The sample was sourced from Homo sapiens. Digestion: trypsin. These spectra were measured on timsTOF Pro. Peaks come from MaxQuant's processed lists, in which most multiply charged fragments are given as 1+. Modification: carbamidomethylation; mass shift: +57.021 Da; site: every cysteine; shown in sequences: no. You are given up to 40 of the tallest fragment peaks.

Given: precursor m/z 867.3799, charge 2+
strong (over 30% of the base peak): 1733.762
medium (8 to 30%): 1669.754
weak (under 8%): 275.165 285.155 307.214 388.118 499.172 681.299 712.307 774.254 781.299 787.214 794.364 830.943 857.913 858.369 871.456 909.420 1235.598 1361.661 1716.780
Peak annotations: y10 = 1235.598 | b4 = 499.172 | b6 +M(ox)Q = 774.254 | y7-H2O = 871.456 | b7-CH4SO = 781.299 | parent-H2O++ = 858.369 | parent = 1733.762
Best candidate: (pyro)-QEEEM(ox)QAKEDELQK 60%; alternatively anything else 40%
Measured neutral mass: 1732.745 Da